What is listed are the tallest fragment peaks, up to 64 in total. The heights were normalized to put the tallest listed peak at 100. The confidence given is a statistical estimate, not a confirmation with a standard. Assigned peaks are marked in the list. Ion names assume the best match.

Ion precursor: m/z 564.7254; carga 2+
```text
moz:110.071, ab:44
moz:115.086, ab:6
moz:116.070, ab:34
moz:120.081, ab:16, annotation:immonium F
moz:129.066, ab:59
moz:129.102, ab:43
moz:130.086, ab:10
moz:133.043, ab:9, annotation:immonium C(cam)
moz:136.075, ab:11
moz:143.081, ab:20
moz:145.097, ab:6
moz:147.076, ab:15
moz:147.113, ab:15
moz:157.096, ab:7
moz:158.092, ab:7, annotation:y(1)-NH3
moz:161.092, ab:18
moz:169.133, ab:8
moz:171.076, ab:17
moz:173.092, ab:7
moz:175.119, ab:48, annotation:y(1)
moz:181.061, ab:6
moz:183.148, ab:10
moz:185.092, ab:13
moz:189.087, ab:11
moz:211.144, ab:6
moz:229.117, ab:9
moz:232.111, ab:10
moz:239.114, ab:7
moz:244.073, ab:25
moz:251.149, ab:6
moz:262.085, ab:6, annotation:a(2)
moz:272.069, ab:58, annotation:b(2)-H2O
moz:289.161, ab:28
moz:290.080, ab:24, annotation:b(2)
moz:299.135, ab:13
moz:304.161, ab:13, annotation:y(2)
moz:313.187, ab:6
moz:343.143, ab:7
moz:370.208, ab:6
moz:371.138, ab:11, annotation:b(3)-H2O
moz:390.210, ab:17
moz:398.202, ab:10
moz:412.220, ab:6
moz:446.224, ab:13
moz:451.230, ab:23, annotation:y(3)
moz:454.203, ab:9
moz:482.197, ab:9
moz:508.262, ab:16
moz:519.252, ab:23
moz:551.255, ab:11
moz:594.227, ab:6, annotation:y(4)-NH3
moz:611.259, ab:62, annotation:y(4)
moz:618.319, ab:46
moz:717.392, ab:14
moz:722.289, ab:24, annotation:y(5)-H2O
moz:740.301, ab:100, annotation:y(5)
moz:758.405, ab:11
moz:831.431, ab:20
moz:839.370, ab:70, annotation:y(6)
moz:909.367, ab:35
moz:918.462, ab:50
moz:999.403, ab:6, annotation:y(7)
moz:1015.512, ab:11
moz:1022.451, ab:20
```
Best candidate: EC(+57.02)VEC(+57.02)FER
ID confidence: secure
Alternatives: none in contention
PTMs: carbamidomethylation on C2 and carbamidomethylation on C5
Formula: C45H69N13O17S2
Monoisotopic mass: 1127.4376 Da
Precursor error: -1.2 ppm
Intensity explained: 38%
Bonds covered: 7 of 7
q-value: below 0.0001
Protein: Tetratricopeptide repeat protein 27 (Ttc27, Q8CD92)
Neutral mass: 1127.436 Da
Order not fixed by the main ion series: none

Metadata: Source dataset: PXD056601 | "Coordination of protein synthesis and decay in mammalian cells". The sample material stems from Mus musculus. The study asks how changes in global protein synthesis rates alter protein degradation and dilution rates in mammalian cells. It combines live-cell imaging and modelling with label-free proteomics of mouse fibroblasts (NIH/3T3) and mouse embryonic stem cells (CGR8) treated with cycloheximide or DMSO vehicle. Enzymatic digestion was performed using trypsin. Spectra from Orbitrap Exploris 480, fragmentation method HCD.